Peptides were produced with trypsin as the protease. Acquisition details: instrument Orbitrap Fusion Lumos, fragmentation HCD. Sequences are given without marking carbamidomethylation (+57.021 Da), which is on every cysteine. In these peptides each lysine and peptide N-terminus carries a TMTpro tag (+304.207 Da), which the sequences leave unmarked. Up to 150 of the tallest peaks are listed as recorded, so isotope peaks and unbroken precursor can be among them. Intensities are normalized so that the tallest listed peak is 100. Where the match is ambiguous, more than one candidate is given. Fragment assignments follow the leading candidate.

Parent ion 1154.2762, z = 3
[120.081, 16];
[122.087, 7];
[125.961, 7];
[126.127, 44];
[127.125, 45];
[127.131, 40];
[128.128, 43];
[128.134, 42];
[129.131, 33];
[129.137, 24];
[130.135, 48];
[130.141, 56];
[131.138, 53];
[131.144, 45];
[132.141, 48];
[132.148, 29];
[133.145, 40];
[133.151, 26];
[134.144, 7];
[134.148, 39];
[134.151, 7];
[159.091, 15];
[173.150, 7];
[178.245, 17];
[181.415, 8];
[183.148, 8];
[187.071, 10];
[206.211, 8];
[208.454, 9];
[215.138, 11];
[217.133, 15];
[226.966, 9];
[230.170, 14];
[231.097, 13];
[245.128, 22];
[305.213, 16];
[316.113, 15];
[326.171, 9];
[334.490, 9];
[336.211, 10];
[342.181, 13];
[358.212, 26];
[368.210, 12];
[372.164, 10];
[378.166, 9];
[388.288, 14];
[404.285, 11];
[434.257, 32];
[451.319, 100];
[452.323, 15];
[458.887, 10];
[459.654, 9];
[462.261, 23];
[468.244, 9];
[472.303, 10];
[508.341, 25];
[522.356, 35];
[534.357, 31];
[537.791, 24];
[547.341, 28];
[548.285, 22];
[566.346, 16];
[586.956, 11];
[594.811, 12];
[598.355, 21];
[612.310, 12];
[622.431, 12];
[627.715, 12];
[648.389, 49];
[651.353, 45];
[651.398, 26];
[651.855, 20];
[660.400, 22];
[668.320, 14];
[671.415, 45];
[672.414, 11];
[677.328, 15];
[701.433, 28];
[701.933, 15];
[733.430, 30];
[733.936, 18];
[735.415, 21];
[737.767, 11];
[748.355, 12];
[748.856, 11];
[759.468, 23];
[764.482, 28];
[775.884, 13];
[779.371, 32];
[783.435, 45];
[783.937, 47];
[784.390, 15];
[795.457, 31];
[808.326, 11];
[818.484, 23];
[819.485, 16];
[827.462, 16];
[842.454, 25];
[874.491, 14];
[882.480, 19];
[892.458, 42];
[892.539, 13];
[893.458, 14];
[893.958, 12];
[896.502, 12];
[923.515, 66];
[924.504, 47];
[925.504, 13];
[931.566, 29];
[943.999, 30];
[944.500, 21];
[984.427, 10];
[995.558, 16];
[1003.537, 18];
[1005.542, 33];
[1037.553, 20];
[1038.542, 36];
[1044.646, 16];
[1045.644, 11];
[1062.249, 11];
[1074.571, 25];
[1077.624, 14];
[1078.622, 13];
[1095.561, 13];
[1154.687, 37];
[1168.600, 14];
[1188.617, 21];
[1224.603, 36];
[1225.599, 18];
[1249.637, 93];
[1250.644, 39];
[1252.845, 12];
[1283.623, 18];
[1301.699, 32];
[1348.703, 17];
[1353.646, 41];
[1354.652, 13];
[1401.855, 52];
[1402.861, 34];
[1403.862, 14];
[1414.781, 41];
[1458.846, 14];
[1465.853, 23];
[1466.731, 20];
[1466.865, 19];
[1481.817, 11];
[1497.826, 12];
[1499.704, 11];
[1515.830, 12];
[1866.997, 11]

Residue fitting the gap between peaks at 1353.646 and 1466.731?
Taking the difference yields 113.085, in agreement with leucine or isoleucine (L/I), residue mass 113.084.

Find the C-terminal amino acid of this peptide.
Lysine (K)

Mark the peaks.
y1 451.32, y2 598.36, y3 735.42, y3^2+ 368.21, y4 882.48, y5 995.56, y9 1465.85, y9^2+ 733.43, y11^2+ 818.48, b1 434.26, b2 547.34, b3 648.39, b4 795.46, b5 924.50, b6 1038.54, b7 1095.56, b8 1224.60, b9 1353.65, b10 1466.73, y2-64 534.36, y3-64 671.42, y3-64^2+ 336.21, y5-64 931.57, y6-64 1044.65, y9-64 1401.86, y9-64^2+ 701.43, y12-17^2+ 874.49, a5 896.50, int GEE 316.11, int LPF 358.21, int TFE 378.17, Imm-F 120.08, whole tag 305.21, reporter 126.13, reporter 127.13, reporter 127.13, reporter 128.13, reporter 128.13, reporter 129.13, reporter 129.14, reporter 130.14, reporter 130.14, reporter 131.14, reporter 131.14, reporter 132.14, reporter 132.15, reporter 133.15, reporter 133.15, reporter 134.14, reporter 134.15, reporter 134.15, y1 13C 452.32, y3-64 13C 672.41, y9-64^2+ 13C 701.93, y9^2+ 13C 733.94, b5 13C 925.50, y6-64 13C 1045.64, b8 13C 1225.60, b9 13C 1354.65, y9-64 13C 1402.86, y9-64 13C2 1403.86, y9 13C 1466.87

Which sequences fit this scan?
EITFENGEELTEEGLPFLILFHM[Oxidation]K
Chance of being right: 99%

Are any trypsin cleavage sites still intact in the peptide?
None present.

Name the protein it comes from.
Endoplasmic reticulum resident protein 44 (ERP44, Q9BS26), residues 247 to 270.

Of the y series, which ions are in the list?
y1, y2, y3, y4, y5, y9 and y11.